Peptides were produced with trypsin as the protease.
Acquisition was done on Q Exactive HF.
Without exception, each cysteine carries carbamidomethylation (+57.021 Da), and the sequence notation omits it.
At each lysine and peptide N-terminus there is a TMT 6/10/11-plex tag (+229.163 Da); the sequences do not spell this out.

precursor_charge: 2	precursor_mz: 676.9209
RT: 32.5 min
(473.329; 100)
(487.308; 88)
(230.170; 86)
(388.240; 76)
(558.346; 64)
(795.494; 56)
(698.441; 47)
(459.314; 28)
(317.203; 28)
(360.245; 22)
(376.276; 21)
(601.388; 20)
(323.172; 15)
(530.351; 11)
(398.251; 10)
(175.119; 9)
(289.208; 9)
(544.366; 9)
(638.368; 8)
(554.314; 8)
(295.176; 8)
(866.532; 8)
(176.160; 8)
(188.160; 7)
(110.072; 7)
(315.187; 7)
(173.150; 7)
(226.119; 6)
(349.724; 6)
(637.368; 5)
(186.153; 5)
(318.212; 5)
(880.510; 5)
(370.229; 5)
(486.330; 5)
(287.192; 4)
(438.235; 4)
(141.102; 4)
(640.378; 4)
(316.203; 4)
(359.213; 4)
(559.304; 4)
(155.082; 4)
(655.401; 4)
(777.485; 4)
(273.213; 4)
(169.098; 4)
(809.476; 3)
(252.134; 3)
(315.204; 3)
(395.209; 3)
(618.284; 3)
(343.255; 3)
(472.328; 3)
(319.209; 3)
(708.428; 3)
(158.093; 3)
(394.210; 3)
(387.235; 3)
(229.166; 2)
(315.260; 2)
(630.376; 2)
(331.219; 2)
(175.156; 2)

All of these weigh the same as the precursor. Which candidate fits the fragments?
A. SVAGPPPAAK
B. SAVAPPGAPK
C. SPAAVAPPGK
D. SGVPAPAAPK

Which one? B, SAVAPPGAPK. Totals of matched b and y ions: 4 for A, 16 for B, 6 for C and 6 for D.

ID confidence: almost certain, 99%
Peak assignments:
376.276 → y1
473.329 → y2
544.366 → y3
601.388 → y4
698.441 → y5
349.724 → y5^2
795.494 → y6
398.251 → y6^2
866.532 → y7
317.203 → b1
388.240 → b2
487.308 → b3
558.346 → b4
655.401 → b5
809.476 → b7
880.510 → b8
370.229 → b2-18
289.208 → a1
360.245 → a2
459.314 → a3
530.351 → a4
141.102 → int AP-28
155.082 → int PG
169.098 → int AP
226.119 → int PGA
252.134 → int PPG
323.172 → int APPG
230.170 → cleaved tag